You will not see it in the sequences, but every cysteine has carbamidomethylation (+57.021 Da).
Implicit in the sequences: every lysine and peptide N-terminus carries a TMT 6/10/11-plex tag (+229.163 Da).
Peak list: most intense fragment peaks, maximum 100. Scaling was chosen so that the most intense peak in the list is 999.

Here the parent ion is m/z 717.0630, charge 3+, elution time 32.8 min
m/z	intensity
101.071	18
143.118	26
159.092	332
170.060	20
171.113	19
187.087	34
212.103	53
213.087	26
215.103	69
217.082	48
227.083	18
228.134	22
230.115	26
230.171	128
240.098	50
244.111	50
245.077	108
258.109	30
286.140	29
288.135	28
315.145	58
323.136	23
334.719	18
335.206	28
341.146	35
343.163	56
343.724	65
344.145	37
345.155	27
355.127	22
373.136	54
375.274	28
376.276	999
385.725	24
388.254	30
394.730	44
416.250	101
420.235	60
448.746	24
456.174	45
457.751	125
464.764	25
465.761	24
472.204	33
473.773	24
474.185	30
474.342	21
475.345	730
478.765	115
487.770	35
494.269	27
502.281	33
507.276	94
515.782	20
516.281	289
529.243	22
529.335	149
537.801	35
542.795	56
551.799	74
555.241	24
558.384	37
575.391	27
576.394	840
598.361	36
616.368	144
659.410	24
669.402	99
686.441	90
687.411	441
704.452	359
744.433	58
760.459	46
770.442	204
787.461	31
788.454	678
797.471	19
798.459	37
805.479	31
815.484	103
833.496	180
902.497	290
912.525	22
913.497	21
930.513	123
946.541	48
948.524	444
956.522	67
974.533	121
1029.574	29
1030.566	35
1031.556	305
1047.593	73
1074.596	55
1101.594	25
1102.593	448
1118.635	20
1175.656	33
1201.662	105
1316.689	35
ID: WLSATWGAVDEQTVK, probability 99%
Mods: only the fixed ones; Elemental formula: C93[13C]8H155N21[15N]2O28; Calculated mass: 2148.1621 Da; Share of listed intensity explained: 81%; Cleavages seen: 14 of 14; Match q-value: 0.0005
Ion assignments:
376.276  y1
475.345  y2
576.394  y3
704.452  y4
833.496  y5
948.524  y6
1047.593  y7
1118.635  y8
1175.656  y9
416.250  b1
529.335  b2
616.368  b3
687.411  b4
788.454  b5
974.533  b6
1031.556  b7
1102.593  b8
1201.662  b9
1316.689  b10
558.384  y3-H2O
686.441  y4-H2O
343.724  y4-H2O 2+
815.484  y5-H2O
930.513  y6-H2O
465.761  y6-H2O 2+
1029.574  y7-H2O
1030.566  y7-NH3
515.782  y7-NH3 2+
1101.594  y8-NH3
598.361  b3-H2O
770.442  b5-H2O
956.522  b6-H2O
388.254  a1
659.410  a4
760.459  a5
946.541  a6
1074.596  a8
143.118  AV-CO internal
171.113  AV internal
212.103  QT-H2O internal
215.103  VD internal
217.082  DE-CO internal
228.134  GAV internal
230.115  QT internal
240.098  EQ-H2O internal
244.111  WG internal
245.077  DE internal
258.109  EQ internal
286.140  AVD internal
288.135  TW internal
315.145  WGA internal
343.163  GAVD internal
344.145  VDE internal
345.155  TWG internal
355.127  DEQ-H2O internal
373.136  DEQ internal
472.204  VDEQ internal
474.185  DEQT internal
101.071  Q immonium
159.092  W immonium
230.171  cleaved tag

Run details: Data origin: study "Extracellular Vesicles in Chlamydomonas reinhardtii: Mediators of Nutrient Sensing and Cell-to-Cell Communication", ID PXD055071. This sample is of Chlamydomonas reinhardtii origin. The study examines extracellular vesicles released by the green microalga Chlamydomonas reinhardtii at different growth stages and under nitrogen depletion. EV proteomes were compared across logarithmic growth, nitrogen depletion and plateau (stationary) stage cultures, each in triplicate. The sample: material: extracellular vesicles from culture medium. Peptides were produced with trypsin as the protease. These are HCD spectra acquired on Orbitrap Fusion.